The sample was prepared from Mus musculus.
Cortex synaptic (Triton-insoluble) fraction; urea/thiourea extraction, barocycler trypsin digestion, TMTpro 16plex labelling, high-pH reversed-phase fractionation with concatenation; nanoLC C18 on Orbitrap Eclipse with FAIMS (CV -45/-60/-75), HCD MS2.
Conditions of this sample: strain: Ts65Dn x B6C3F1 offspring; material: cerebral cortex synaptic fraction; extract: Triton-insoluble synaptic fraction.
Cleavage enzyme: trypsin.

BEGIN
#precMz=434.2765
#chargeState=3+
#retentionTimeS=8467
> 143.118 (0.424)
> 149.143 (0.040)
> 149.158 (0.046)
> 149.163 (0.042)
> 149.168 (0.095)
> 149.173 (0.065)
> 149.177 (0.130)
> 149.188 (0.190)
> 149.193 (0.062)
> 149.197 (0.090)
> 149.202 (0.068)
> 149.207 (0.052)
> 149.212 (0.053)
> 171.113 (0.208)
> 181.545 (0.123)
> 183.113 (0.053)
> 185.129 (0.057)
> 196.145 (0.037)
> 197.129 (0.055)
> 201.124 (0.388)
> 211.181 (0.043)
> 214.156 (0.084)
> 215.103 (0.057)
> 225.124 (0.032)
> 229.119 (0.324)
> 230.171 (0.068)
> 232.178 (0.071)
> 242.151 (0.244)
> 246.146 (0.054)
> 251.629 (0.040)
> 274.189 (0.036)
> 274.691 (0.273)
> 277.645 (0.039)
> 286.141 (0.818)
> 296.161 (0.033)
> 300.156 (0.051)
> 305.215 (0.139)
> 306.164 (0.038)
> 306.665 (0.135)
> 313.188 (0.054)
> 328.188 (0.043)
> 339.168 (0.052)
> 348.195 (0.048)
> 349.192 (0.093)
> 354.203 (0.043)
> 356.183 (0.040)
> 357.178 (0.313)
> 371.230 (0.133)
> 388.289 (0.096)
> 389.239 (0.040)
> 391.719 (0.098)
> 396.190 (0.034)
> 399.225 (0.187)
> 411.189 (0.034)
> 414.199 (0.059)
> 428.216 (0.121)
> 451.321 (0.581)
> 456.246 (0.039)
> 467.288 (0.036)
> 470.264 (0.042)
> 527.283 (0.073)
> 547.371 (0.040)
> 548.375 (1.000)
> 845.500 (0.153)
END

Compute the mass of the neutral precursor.
It is 1299.808 Da, since (m/z − 1.00728) × 3 gives that value.

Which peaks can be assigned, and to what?
- y1, 451.321
- y2, 548.375
- y2++, 274.691
- b2, 171.113
- b3, 286.141
- b4, 399.225
- b5, 527.283
- a2, 143.118
- a4, 371.230
- int(DL-CO), 201.124
- int(LQ-CO), 214.156
- int(VD), 215.103
- int(DL), 229.119
- int(LQ), 242.151
- int(VDL), 328.188
- int(DLQ), 357.178
- int(VDLQ), 456.246
- int(DLQI), 470.264
- intact tag, 305.215

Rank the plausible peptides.
#1 AVDLQILPK(+304.21) - high, 99%